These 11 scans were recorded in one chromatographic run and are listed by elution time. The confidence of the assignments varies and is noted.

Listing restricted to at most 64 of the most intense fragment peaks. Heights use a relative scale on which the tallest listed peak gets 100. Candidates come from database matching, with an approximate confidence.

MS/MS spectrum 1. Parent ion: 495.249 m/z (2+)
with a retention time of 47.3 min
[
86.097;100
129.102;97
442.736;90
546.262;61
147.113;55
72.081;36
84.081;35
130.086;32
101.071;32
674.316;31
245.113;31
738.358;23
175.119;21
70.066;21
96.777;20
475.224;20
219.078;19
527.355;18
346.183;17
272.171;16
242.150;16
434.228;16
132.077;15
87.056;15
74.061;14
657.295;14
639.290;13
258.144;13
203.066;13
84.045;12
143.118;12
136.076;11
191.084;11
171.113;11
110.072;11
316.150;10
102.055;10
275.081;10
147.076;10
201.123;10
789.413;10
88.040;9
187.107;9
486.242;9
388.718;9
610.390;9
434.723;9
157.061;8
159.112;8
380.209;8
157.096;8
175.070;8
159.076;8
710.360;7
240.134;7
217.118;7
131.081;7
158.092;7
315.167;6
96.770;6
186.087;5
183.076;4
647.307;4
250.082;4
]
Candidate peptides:
1. SN(+0.98)LQAEGNR - about even
2. SNLQAEGNR via the M+1 peak - about even
The extra dalton could be deamidation or an isotope peak.
Identified fragments (best match):
[
86.097;100 [Imm-L/I]
129.102;97 [n/a]
442.736;90 [n/a]
546.262;61 [y5]
147.113;55 [n/a]
72.081;36 [n/a]
84.081;35 [n/a]
130.086;32 [n/a]
101.071;32 [Imm-Q]
674.316;31 [y6]
245.113;31 [n/a]
738.358;23 [n/a]
175.119;21 [y1]
70.066;21 [n/a]
96.777;20 [n/a]
475.224;20 [y4]
219.078;19 [n/a]
527.355;18 [n/a]
346.183;17 [y3]
272.171;16 [n/a]
242.150;16 [n/a]
434.228;16 [n/a]
132.077;15 [n/a]
87.056;15 [Imm-N]
74.061;14 [n/a]
657.295;14 [y6-17]
639.290;13 [n/a]
258.144;13 [n/a]
203.066;13 [b2]
84.045;12 [Imm-E-18]
143.118;12 [n/a]
136.076;11 [n/a]
191.084;11 [n/a]
171.113;11 [n/a]
110.072;11 [n/a]
316.150;10 [b3]
102.055;10 [Imm-E]
275.081;10 [n/a]
147.076;10 [n/a]
201.123;10 [n/a]
789.413;10 [n/a]
88.040;9 [n/a]
187.107;9 [n/a]
486.242;9 [n/a]
388.718;9 [n/a]
610.390;9 [n/a]
434.723;9 [n/a]
157.061;8 [n/a]
159.112;8 [n/a]
380.209;8 [n/a]
157.096;8 [n/a]
175.070;8 [a2]
159.076;8 [n/a]
710.360;7 [n/a]
240.134;7 [n/a]
217.118;7 [n/a]
131.081;7 [n/a]
158.092;7 [y1-17]
315.167;6 [n/a]
96.770;6 [n/a]
186.087;5 [n/a]
183.076;4 [n/a]
647.307;4 [n/a]
250.082;4 [n/a]
]

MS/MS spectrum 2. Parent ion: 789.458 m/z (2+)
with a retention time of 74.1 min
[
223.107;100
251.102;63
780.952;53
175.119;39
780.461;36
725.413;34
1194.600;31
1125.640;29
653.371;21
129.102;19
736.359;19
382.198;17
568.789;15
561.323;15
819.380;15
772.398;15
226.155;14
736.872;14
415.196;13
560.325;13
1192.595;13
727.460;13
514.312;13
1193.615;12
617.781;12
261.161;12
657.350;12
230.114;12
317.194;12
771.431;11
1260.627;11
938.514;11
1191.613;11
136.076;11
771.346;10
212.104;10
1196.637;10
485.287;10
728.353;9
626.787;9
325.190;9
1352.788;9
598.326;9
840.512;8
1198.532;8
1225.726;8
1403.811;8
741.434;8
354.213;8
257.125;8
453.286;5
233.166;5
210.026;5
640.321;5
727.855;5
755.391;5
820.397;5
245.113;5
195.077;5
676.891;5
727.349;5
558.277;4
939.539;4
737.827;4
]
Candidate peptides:
1. KPQVGEVVQVGPGKR - almost certain
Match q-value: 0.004
Identified fragments:
[
223.107;100 [n/a]
251.102;63 [n/a]
780.952;53 [precursor-17^2]
175.119;39 [y1]
780.461;36 [precursor-18^2]
725.413;34 [y14^2]
1194.600;31 [n/a]
1125.640;29 [y11]
653.371;21 [n/a]
129.102;19 [n/a]
736.359;19 [n/a]
382.198;17 [n/a]
568.789;15 [n/a]
561.323;15 [b11^2]
819.380;15 [n/a]
772.398;15 [n/a]
226.155;14 [b2]
736.872;14 [n/a]
415.196;13 [n/a]
560.325;13 [n/a]
1192.595;13 [n/a]
727.460;13 [n/a]
514.312;13 [y5]
1193.615;12 [n/a]
617.781;12 [n/a]
261.161;12 [n/a]
657.350;12 [n/a]
230.114;12 [n/a]
317.194;12 [n/a]
771.431;11 [n/a]
1260.627;11 [n/a]
938.514;11 [n/a]
1191.613;11 [n/a]
136.076;11 [n/a]
771.346;10 [n/a]
212.104;10 [internal GPG]
1196.637;10 [n/a]
485.287;10 [n/a]
728.353;9 [n/a]
626.787;9 [n/a]
325.190;9 [internal PQV]
1352.788;9 [y13]
598.326;9 [n/a]
840.512;8 [y8]
1198.532;8 [n/a]
1225.726;8 [n/a]
1403.811;8 [b14]
741.434;8 [y7]
354.213;8 [b3]
257.125;8 [n/a]
453.286;5 [b4]
233.166;5 [n/a]
210.026;5 [n/a]
640.321;5 [n/a]
727.855;5 [n/a]
755.391;5 [n/a]
820.397;5 [n/a]
245.113;5 [n/a]
195.077;5 [n/a]
676.891;5 [y13^2]
727.349;5 [n/a]
558.277;4 [n/a]
939.539;4 [n/a]
737.827;4 [n/a]
]

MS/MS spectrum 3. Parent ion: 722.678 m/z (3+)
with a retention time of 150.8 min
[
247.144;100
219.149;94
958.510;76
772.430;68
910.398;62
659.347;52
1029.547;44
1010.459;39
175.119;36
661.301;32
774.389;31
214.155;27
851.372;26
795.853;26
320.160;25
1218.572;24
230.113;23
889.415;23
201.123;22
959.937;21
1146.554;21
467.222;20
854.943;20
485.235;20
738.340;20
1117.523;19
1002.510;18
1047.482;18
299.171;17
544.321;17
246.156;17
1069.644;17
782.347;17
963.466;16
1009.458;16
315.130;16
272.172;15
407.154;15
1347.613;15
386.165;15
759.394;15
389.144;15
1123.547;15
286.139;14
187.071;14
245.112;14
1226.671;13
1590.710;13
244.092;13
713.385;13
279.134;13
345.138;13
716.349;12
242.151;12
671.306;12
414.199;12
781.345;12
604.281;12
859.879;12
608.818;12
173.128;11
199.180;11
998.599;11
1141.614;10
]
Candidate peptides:
1. VFVTEDGAETDLDLGHYER - highly likely
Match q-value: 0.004
Identified fragments:
[
247.144;100 [b2]
219.149;94 [a2]
958.510;76 [n/a]
772.430;68 [n/a]
910.398;62 [n/a]
659.347;52 [n/a]
1029.547;44 [n/a]
1010.459;39 [n/a]
175.119;36 [y1]
661.301;32 [y5]
774.389;31 [y6]
214.155;27 [n/a]
851.372;26 [y15-18^2]
795.853;26 [y14^2]
320.160;25 [n/a]
1218.572;24 [y10]
230.113;23 [n/a]
889.415;23 [y7]
201.123;22 [n/a]
959.937;21 [n/a]
1146.554;21 [n/a]
467.222;20 [y3]
854.943;20 [n/a]
485.235;20 [n/a]
738.340;20 [y13^2]
1117.523;19 [y9]
1002.510;18 [n/a]
1047.482;18 [n/a]
299.171;17 [n/a]
544.321;17 [n/a]
246.156;17 [n/a]
1069.644;17 [n/a]
782.347;17 [n/a]
963.466;16 [n/a]
1009.458;16 [n/a]
315.130;16 [n/a]
272.172;15 [n/a]
407.154;15 [n/a]
1347.613;15 [y11]
386.165;15 [n/a]
759.394;15 [n/a]
389.144;15 [n/a]
1123.547;15 [n/a]
286.139;14 [internal DLG]
187.071;14 [n/a]
245.112;14 [n/a]
1226.671;13 [n/a]
1590.710;13 [y14]
244.092;13 [internal DGA]
713.385;13 [n/a]
279.134;13 [n/a]
345.138;13 [n/a]
716.349;12 [n/a]
242.151;12 [n/a]
671.306;12 [n/a]
414.199;12 [n/a]
781.345;12 [n/a]
604.281;12 [y4]
859.879;12 [n/a]
608.818;12 [n/a]
173.128;11 [n/a]
199.180;11 [n/a]
998.599;11 [n/a]
1141.614;10 [n/a]
]

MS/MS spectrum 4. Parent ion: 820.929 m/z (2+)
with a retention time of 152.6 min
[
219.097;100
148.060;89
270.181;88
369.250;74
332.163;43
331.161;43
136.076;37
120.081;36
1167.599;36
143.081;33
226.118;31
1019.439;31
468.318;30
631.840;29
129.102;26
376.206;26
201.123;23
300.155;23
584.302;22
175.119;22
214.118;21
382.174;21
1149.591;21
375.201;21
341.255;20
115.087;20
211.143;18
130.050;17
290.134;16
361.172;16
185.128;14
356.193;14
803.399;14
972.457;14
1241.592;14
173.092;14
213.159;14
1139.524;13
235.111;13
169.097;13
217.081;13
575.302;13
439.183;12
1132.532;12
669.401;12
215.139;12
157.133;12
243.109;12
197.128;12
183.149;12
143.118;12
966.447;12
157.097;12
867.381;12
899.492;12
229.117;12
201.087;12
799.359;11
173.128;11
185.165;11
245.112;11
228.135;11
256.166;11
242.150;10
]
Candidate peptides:
1. GIVVVNSPEGNTIAAAE - almost certain
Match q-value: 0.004
Identified fragments:
[
219.097;100 [y2]
148.060;89 [y1]
270.181;88 [b3]
369.250;74 [b4]
332.163;43 [n/a]
331.161;43 [n/a]
136.076;37 [n/a]
120.081;36 [n/a]
1167.599;36 [b12]
143.081;33 [n/a]
226.118;31 [n/a]
1019.439;31 [n/a]
468.318;30 [b5]
631.840;29 [n/a]
129.102;26 [n/a]
376.206;26 [n/a]
201.123;23 [n/a]
300.155;23 [n/a]
584.302;22 [n/a]
175.119;22 [n/a]
214.118;21 [internal AAA]
382.174;21 [n/a]
1149.591;21 [b12-18]
375.201;21 [n/a]
341.255;20 [a4]
115.087;20 [n/a]
211.143;18 [n/a]
130.050;17 [y1-18]
290.134;16 [y3]
361.172;16 [y4]
185.128;14 [n/a]
356.193;14 [n/a]
803.399;14 [n/a]
972.457;14 [y10]
1241.592;14 [n/a]
173.092;14 [n/a]
213.159;14 [n/a]
1139.524;13 [n/a]
235.111;13 [n/a]
169.097;13 [n/a]
217.081;13 [n/a]
575.302;13 [y6]
439.183;12 [n/a]
1132.532;12 [n/a]
669.401;12 [n/a]
215.139;12 [n/a]
157.133;12 [n/a]
243.109;12 [n/a]
197.128;12 [n/a]
183.149;12 [n/a]
143.118;12 [a2]
966.447;12 [n/a]
157.097;12 [n/a]
867.381;12 [n/a]
899.492;12 [n/a]
229.117;12 [n/a]
201.087;12 [y2-18]
799.359;11 [n/a]
173.128;11 [n/a]
185.165;11 [n/a]
245.112;11 [n/a]
228.135;11 [n/a]
256.166;11 [internal IAA]
242.150;10 [n/a]
]

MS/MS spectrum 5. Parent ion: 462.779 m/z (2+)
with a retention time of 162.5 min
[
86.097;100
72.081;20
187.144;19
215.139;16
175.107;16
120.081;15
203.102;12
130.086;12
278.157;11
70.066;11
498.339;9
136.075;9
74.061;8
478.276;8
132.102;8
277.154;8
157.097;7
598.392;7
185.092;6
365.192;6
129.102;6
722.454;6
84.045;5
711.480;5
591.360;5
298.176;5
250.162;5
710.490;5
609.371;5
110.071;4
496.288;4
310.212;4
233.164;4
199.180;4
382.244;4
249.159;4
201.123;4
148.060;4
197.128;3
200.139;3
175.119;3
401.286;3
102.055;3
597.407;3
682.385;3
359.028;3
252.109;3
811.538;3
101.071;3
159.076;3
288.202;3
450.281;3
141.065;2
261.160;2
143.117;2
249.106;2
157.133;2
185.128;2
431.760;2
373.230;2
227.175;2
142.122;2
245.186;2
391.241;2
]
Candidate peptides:
1. TTLLNHIL - highly likely
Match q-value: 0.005
Identified fragments:
[
86.097;100 [Imm-L/I]
72.081;20 [n/a]
187.144;19 [n/a]
215.139;16 [n/a]
175.107;16 [a2]
120.081;15 [n/a]
203.102;12 [b2]
130.086;12 [n/a]
278.157;11 [n/a]
70.066;11 [n/a]
498.339;9 [n/a]
136.075;9 [n/a]
74.061;8 [a1]
478.276;8 [y4-18]
132.102;8 [y1]
277.154;8 [n/a]
157.097;7 [n/a]
598.392;7 [n/a]
185.092;6 [b2-18]
365.192;6 [internal LNH]
129.102;6 [n/a]
722.454;6 [y6]
84.045;5 [n/a]
711.480;5 [n/a]
591.360;5 [n/a]
298.176;5 [b3-18]
250.162;5 [n/a]
710.490;5 [n/a]
609.371;5 [y5]
110.071;4 [Imm-H]
496.288;4 [y4]
310.212;4 [n/a]
233.164;4 [n/a]
199.180;4 [n/a]
382.244;4 [y3]
249.159;4 [n/a]
201.123;4 [n/a]
148.060;4 [n/a]
197.128;3 [n/a]
200.139;3 [n/a]
175.119;3 [n/a]
401.286;3 [n/a]
102.055;3 [n/a]
597.407;3 [n/a]
682.385;3 [n/a]
359.028;3 [n/a]
252.109;3 [n/a]
811.538;3 [n/a]
101.071;3 [n/a]
159.076;3 [n/a]
288.202;3 [n/a]
450.281;3 [n/a]
141.065;2 [n/a]
261.160;2 [n/a]
143.117;2 [n/a]
249.106;2 [n/a]
157.133;2 [n/a]
185.128;2 [n/a]
431.760;2 [n/a]
373.230;2 [n/a]
227.175;2 [y2-18]
142.122;2 [n/a]
245.186;2 [y2]
391.241;2 [n/a]
]

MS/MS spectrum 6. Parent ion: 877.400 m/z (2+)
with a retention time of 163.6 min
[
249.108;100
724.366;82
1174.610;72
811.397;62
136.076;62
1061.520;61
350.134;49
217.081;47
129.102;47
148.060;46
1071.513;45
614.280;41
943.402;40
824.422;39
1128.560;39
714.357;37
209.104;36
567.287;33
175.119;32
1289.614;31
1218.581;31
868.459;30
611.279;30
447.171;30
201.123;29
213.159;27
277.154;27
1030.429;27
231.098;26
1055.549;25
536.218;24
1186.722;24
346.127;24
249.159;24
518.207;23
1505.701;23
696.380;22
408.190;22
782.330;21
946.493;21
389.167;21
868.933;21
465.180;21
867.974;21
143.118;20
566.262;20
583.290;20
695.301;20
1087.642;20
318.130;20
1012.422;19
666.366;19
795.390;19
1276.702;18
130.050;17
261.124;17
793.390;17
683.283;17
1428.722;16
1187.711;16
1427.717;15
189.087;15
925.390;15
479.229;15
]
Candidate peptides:
1. FDKGYISPYFATDTE - almost certain
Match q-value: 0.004
Identified fragments:
[
249.108;100 [y2]
724.366;82 [b6]
1174.610;72 [n/a]
811.397;62 [b7]
136.076;62 [Imm-Y]
1061.520;61 [n/a]
350.134;49 [n/a]
217.081;47 [internal TD]
129.102;47 [n/a]
148.060;46 [y1]
1071.513;45 [b9]
614.280;41 [n/a]
943.402;40 [y8]
824.422;39 [n/a]
1128.560;39 [n/a]
714.357;37 [n/a]
209.104;36 [n/a]
567.287;33 [n/a]
175.119;32 [n/a]
1289.614;31 [b11]
1218.581;31 [b10]
868.459;30 [n/a]
611.279;30 [b5]
447.171;30 [y4-18]
201.123;29 [internal IS]
213.159;27 [n/a]
277.154;27 [internal YI]
1030.429;27 [y9]
231.098;26 [y2-18]
1055.549;25 [n/a]
536.218;24 [y5]
1186.722;24 [n/a]
346.127;24 [y3-18]
249.159;24 [internal YI-28]
518.207;23 [y5-18]
1505.701;23 [b13]
696.380;22 [n/a]
408.190;22 [internal PYF]
782.330;21 [n/a]
946.493;21 [n/a]
389.167;21 [internal ATDT]
868.933;21 [n/a]
465.180;21 [y4]
867.974;21 [n/a]
143.118;20 [n/a]
566.262;20 [n/a]
583.290;20 [a5]
695.301;20 [internal PYFATD]
1087.642;20 [n/a]
318.130;20 [internal TDT]
1012.422;19 [y9-18]
666.366;19 [n/a]
795.390;19 [n/a]
1276.702;18 [n/a]
130.050;17 [y1-18]
261.124;17 [internal PY]
793.390;17 [b7-18]
683.283;17 [y6]
1428.722;16 [n/a]
1187.711;16 [n/a]
1427.717;15 [n/a]
189.087;15 [internal TD-28]
925.390;15 [y8-18]
479.229;15 [internal PYFA]
]

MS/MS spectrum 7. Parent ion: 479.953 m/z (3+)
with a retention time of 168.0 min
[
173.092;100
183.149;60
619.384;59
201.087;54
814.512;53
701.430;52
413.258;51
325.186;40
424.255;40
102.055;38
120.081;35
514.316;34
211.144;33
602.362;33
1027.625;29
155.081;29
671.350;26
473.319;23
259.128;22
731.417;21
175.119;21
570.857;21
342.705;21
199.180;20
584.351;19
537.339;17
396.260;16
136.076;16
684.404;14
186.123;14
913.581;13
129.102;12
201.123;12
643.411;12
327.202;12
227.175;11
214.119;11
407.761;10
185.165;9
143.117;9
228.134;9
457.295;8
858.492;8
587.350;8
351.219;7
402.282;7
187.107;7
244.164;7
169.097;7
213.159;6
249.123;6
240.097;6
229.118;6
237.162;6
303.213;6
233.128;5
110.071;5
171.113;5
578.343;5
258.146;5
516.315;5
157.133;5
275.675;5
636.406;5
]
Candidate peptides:
1. AEPLNVIVEAVKR - almost certain
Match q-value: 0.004
Identified fragments:
[
173.092;100 [a2]
183.149;60 [internal PL-28]
619.384;59 [y11^2]
201.087;54 [b2]
814.512;53 [y7]
701.430;52 [y6]
413.258;51 [y11^3]
325.186;40 [internal PLN]
424.255;40 [internal PLNV]
102.055;38 [Imm-E]
120.081;35 [n/a]
514.316;34 [y9^2]
211.144;33 [internal PL]
602.362;33 [y5]
1027.625;29 [y9]
155.081;29 [n/a]
671.350;26 [n/a]
473.319;23 [y4]
259.128;22 [n/a]
731.417;21 [n/a]
175.119;21 [y1]
570.857;21 [y10^2]
342.705;21 [y6-17^2]
199.180;20 [n/a]
584.351;19 [y5-18]
537.339;17 [internal PLNVI]
396.260;16 [n/a]
136.076;16 [n/a]
684.404;14 [y6-17]
186.123;14 [internal NV-28]
913.581;13 [y8]
129.102;12 [n/a]
201.123;12 [internal VE-28]
643.411;12 [n/a]
327.202;12 [internal LNV]
227.175;11 [n/a]
214.119;11 [internal NV]
407.761;10 [y7^2]
185.165;9 [internal VI-28]
143.117;9 [internal AV-28]
228.134;9 [internal LN]
457.295;8 [y8^2]
858.492;8 [n/a]
587.350;8 [n/a]
351.219;7 [y6^2]
402.282;7 [y3]
187.107;7 [n/a]
244.164;7 [n/a]
169.097;7 [n/a]
213.159;6 [internal VI]
249.123;6 [n/a]
240.097;6 [n/a]
229.118;6 [internal VE]
237.162;6 [y4^2]
303.213;6 [y2]
233.128;5 [n/a]
110.071;5 [n/a]
171.113;5 [internal AV]
578.343;5 [n/a]
258.146;5 [n/a]
516.315;5 [n/a]
157.133;5 [n/a]
275.675;5 [n/a]
636.406;5 [internal PLNVIV]
]

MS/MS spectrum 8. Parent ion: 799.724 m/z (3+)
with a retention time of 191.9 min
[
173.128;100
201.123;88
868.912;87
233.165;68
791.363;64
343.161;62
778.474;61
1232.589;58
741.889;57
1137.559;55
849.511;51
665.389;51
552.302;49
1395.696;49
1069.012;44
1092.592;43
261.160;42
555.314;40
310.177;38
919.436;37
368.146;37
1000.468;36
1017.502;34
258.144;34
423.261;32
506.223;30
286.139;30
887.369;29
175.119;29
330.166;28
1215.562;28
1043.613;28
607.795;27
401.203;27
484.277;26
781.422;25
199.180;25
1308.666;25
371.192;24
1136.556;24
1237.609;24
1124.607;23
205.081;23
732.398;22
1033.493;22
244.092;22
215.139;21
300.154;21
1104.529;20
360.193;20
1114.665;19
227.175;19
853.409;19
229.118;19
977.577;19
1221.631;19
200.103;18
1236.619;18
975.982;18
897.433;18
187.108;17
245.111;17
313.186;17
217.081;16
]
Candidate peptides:
1. SIDAANEEGISSEDQALLELYK via the M+2 peak - almost certain
Identified fragments:
[
173.128;100 [a2]
201.123;88 [b2]
868.912;87 [n/a]
233.165;68 [n/a]
791.363;64 [n/a]
343.161;62 [n/a]
778.474;61 [y6]
1232.589;58 [n/a]
741.889;57 [n/a]
1137.559;55 [n/a]
849.511;51 [y7]
665.389;51 [y5]
552.302;49 [y4]
1395.696;49 [y12]
1069.012;44 [n/a]
1092.592;43 [y9]
261.160;42 [n/a]
555.314;40 [n/a]
310.177;38 [y2]
919.436;37 [n/a]
368.146;37 [n/a]
1000.468;36 [b10]
1017.502;34 [n/a]
258.144;34 [internal GIS]
423.261;32 [y3]
506.223;30 [n/a]
286.139;30 [n/a]
887.369;29 [b9]
175.119;29 [n/a]
330.166;28 [n/a]
1215.562;28 [n/a]
1043.613;28 [n/a]
607.795;27 [n/a]
401.203;27 [n/a]
484.277;26 [n/a]
781.422;25 [n/a]
199.180;25 [n/a]
1308.666;25 [y11]
371.192;24 [internal IDAA]
1136.556;24 [n/a]
1237.609;24 [n/a]
1124.607;23 [n/a]
205.081;23 [n/a]
732.398;22 [n/a]
1033.493;22 [n/a]
244.092;22 [n/a]
215.139;21 [n/a]
300.154;21 [internal IDA]
1104.529;20 [n/a]
360.193;20 [n/a]
1114.665;19 [n/a]
227.175;19 [n/a]
853.409;19 [n/a]
229.118;19 [n/a]
977.577;19 [y8]
1221.631;19 [y10]
200.103;18 [n/a]
1236.619;18 [n/a]
975.982;18 [n/a]
897.433;18 [n/a]
187.108;17 [n/a]
245.111;17 [n/a]
313.186;17 [internal QAL]
217.081;16 [n/a]
]

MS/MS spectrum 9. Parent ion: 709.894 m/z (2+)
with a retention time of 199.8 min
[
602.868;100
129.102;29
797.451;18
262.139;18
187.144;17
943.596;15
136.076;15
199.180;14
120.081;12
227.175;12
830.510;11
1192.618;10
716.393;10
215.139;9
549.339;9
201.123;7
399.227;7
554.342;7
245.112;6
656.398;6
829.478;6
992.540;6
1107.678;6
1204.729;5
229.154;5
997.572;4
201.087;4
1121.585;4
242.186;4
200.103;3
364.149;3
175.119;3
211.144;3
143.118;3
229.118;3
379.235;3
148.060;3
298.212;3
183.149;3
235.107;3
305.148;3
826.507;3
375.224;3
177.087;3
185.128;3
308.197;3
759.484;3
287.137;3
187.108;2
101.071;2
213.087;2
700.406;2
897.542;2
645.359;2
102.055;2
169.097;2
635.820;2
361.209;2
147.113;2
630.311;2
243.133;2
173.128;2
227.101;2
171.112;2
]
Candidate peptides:
1. LLAEYIAQQLEK - highly likely
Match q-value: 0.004
Identified fragments:
[
602.868;100 [n/a]
129.102;29 [y1-18]
797.451;18 [n/a]
262.139;18 [n/a]
187.144;17 [n/a]
943.596;15 [n/a]
136.076;15 [Imm-Y]
199.180;14 [a2]
120.081;12 [n/a]
227.175;12 [b2]
830.510;11 [n/a]
1192.618;10 [y10]
716.393;10 [y6]
215.139;9 [n/a]
549.339;9 [n/a]
201.123;7 [n/a]
399.227;7 [n/a]
554.342;7 [n/a]
245.112;6 [n/a]
656.398;6 [n/a]
829.478;6 [y7]
992.540;6 [y8]
1107.678;6 [n/a]
1204.729;5 [n/a]
229.154;5 [n/a]
997.572;4 [n/a]
201.087;4 [n/a]
1121.585;4 [y9]
242.186;4 [n/a]
200.103;3 [n/a]
364.149;3 [n/a]
175.119;3 [n/a]
211.144;3 [n/a]
143.118;3 [n/a]
229.118;3 [n/a]
379.235;3 [n/a]
148.060;3 [n/a]
298.212;3 [b3]
183.149;3 [n/a]
235.107;3 [n/a]
305.148;3 [n/a]
826.507;3 [n/a]
375.224;3 [n/a]
177.087;3 [n/a]
185.128;3 [n/a]
308.197;3 [n/a]
759.484;3 [n/a]
287.137;3 [n/a]
187.108;2 [n/a]
101.071;2 [Imm-Q]
213.087;2 [n/a]
700.406;2 [n/a]
897.542;2 [n/a]
645.359;2 [y5]
102.055;2 [Imm-E]
169.097;2 [n/a]
635.820;2 [n/a]
361.209;2 [n/a]
147.113;2 [y1]
630.311;2 [n/a]
243.133;2 [n/a]
173.128;2 [n/a]
227.101;2 [n/a]
171.112;2 [n/a]
]

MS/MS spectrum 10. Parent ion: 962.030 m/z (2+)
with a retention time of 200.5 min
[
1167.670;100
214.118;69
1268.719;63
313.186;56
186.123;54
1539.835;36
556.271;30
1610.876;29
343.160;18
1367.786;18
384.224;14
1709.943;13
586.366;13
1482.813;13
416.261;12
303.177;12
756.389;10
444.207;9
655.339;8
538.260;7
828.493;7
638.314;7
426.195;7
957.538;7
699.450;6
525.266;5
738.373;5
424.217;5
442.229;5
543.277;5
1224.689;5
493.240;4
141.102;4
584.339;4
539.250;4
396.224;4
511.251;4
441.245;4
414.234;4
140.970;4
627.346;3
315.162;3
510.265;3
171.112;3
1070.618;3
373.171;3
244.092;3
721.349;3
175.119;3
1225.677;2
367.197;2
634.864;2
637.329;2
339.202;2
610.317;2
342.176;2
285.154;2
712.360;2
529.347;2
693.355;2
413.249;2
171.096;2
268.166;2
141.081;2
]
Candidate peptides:
1. (+57.02)-GVVAGDRPQRLAETLQR - more likely than not
Identified fragments:
[
1167.670;100 [n/a]
214.118;69 [b2]
1268.719;63 [n/a]
313.186;56 [b3]
186.123;54 [a2]
1539.835;36 [y13]
556.271;30 [b6]
1610.876;29 [y14]
343.160;18 [internal VAGD]
1367.786;18 [y11]
384.224;14 [b4]
1709.943;13 [y15]
586.366;13 [n/a]
1482.813;13 [y12]
416.261;12 [y3]
303.177;12 [y2]
756.389;10 [n/a]
444.207;9 [n/a]
655.339;8 [n/a]
538.260;7 [b6-18]
828.493;7 [n/a]
638.314;7 [n/a]
426.195;7 [n/a]
957.538;7 [n/a]
699.450;6 [n/a]
525.266;5 [n/a]
738.373;5 [n/a]
424.217;5 [n/a]
442.229;5 [n/a]
543.277;5 [n/a]
1224.689;5 [n/a]
493.240;4 [n/a]
141.102;4 [n/a]
584.339;4 [n/a]
539.250;4 [n/a]
396.224;4 [n/a]
511.251;4 [n/a]
441.245;4 [b5]
414.234;4 [n/a]
140.970;4 [n/a]
627.346;3 [n/a]
315.162;3 [n/a]
510.265;3 [n/a]
171.112;3 [internal VA]
1070.618;3 [n/a]
373.171;3 [n/a]
244.092;3 [internal AGD]
721.349;3 [n/a]
175.119;3 [y1]
1225.677;2 [n/a]
367.197;2 [n/a]
634.864;2 [n/a]
637.329;2 [n/a]
339.202;2 [n/a]
610.317;2 [n/a]
342.176;2 [n/a]
285.154;2 [n/a]
712.360;2 [n/a]
529.347;2 [n/a]
693.355;2 [n/a]
413.249;2 [a5]
171.096;2 [n/a]
268.166;2 [n/a]
141.081;2 [n/a]
]

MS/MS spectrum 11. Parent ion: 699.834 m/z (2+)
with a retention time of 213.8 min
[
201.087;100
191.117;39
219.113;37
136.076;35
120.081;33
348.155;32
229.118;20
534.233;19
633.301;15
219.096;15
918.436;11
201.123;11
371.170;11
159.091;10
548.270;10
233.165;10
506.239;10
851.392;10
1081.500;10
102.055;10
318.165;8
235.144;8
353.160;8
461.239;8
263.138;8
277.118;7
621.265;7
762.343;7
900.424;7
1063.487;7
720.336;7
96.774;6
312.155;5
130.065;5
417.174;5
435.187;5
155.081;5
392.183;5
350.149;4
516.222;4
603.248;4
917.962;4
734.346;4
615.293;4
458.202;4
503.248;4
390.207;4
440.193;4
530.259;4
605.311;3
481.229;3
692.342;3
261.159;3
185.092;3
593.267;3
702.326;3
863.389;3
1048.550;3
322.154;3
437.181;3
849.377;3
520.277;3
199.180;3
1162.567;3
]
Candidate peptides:
1. TFDLAPSWYVEA - more likely than not
Identified fragments:
[
201.087;100 [y2-18]
191.117;39 [n/a]
219.113;37 [n/a]
136.076;35 [Imm-Y]
120.081;33 [Imm-F]
348.155;32 [n/a]
229.118;20 [internal DL]
534.233;19 [internal PSWY]
633.301;15 [internal PSWYV]
219.096;15 [y2]
918.436;11 [b8]
201.123;11 [internal DL-28]
371.170;11 [internal PSW]
159.091;10 [Imm-W]
548.270;10 [b5]
233.165;10 [n/a]
506.239;10 [n/a]
851.392;10 [y7]
1081.500;10 [b9]
102.055;10 [Imm-E]
318.165;8 [y3]
235.144;8 [internal YV-28]
353.160;8 [internal PSW-18]
461.239;8 [n/a]
263.138;8 [internal YV]
277.118;7 [n/a]
621.265;7 [n/a]
762.343;7 [internal PSWYVE]
900.424;7 [b8-18]
1063.487;7 [b9-18]
720.336;7 [n/a]
96.774;6 [n/a]
312.155;5 [n/a]
130.065;5 [n/a]
417.174;5 [n/a]
435.187;5 [n/a]
155.081;5 [n/a]
392.183;5 [internal YVE]
350.149;4 [internal WY]
516.222;4 [n/a]
603.248;4 [n/a]
917.962;4 [n/a]
734.346;4 [n/a]
615.293;4 [n/a]
458.202;4 [n/a]
503.248;4 [n/a]
390.207;4 [n/a]
440.193;4 [n/a]
530.259;4 [b5-18]
605.311;3 [n/a]
481.229;3 [y4]
692.342;3 [n/a]
261.159;3 [n/a]
185.092;3 [internal PS]
593.267;3 [n/a]
702.326;3 [n/a]
863.389;3 [n/a]
1048.550;3 [n/a]
322.154;3 [internal WY-28]
437.181;3 [internal SWY]
849.377;3 [n/a]
520.277;3 [a5]
199.180;3 [n/a]
1162.567;3 [b10-18]
]

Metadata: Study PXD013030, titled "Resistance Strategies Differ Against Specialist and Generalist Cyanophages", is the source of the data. Experimental condition: organism: Synechococcus; treatment: cyanophage infection. The proteins had been digested by trypsin. MS2 spectra: HCD, acquired on Q Exactive.